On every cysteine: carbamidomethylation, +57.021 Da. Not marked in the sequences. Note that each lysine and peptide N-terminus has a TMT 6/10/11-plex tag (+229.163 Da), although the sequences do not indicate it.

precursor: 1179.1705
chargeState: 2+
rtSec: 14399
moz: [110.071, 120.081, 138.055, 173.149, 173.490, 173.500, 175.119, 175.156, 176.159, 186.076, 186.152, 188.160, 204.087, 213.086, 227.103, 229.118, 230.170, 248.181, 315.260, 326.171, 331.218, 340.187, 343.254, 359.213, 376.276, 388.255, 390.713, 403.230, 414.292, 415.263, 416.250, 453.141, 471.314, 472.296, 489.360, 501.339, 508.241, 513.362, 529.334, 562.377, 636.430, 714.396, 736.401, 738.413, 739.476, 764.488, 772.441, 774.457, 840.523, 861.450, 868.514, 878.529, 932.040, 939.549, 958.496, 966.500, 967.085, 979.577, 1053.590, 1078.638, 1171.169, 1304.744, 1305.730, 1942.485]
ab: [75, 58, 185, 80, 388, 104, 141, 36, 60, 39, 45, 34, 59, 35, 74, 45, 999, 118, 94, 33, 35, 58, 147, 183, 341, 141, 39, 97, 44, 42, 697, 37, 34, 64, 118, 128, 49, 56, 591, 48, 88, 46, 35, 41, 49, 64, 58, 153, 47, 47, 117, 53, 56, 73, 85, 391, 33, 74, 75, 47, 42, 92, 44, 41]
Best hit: WLPLEANPEVTNQFLK
Probability correct: 0.99
Alternatives: nothing close
Modifications: only the fixed ones
Formula: C105[13C]8H175N23[15N]2O29
Calculated monoisotopic mass: 2356.3197 Da
Backbone bonds with an ion: 13 of 15
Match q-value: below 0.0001
Observed mass: 2356.326 Da
Peak labels:
230.17  tag ion
416.25  b1
529.33  b2
376.28  y1
388.26  a1
501.34  a2
489.36  y2
868.51  b5
1304.74  y9
636.43  y3
1053.59  b7
979.58  y6
939.55  b6
764.49  y4
340.19  internal-PLE
120.08  immonium F
878.53  y5
739.48  b4
1078.64  y7
840.52  a5
326.17  internal-PEV

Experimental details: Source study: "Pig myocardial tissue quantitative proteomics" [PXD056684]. The material is from Sus scrofa domesticus. Sample details: strain: Large White; material: myocardial tissue. Digestion: trypsin. Instrument and fragmentation method: Orbitrap Fusion, HCD.